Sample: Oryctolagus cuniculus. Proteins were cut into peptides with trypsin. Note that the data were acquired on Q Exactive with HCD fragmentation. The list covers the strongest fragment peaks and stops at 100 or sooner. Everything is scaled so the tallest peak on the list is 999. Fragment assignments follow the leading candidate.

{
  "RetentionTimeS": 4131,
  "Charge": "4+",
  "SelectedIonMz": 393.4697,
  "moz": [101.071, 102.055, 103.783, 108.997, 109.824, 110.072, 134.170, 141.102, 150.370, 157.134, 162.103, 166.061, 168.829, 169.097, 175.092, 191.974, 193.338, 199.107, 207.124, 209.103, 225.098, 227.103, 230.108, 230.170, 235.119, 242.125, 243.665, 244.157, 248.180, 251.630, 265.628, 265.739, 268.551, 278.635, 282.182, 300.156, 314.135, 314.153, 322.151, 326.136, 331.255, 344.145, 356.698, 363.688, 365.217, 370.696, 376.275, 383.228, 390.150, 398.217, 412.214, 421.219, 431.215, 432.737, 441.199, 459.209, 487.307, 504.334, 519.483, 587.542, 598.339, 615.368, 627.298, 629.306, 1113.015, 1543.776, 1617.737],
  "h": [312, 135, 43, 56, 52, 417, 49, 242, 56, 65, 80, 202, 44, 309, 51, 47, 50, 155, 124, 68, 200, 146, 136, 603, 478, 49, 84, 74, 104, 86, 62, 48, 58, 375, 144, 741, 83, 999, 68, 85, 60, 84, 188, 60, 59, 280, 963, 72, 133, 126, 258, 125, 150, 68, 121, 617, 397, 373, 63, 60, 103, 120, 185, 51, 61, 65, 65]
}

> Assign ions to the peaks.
{"b(6)++": 314.153, "y(1)": 376.275, "b(4)": 459.209, "cleaved tag": 230.170, "b(2)": 235.119, "Imm-H": 110.072, "y(2)-NH3": 487.307, "b(5)++": 278.635, "y(2)": 504.334, "Imm-Q": 101.071, "int(PA)": 169.097, "b(7)++": 370.696, "b(8)-H2O++": 412.214, "int(PA-CO)": 141.102, "int(HS)": 225.098, "b(6)": 627.298, "int(TP)": 199.107, "a(4)": 431.215, "int(PE)": 227.103, "int(PAL)": 282.182, "b(4)++": 230.108, "Imm-E": 102.055, "b(8)++": 421.219, "a(2)": 207.124, "b(4)-H2O": 441.199, "y(3)-H2O": 615.368, "y(2)-NH3++": 244.157, "int(PALT)": 383.228, "b(3)": 322.151}

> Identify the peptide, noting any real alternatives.
1. PHSHPALTPEQK[TMT6plex] (99%)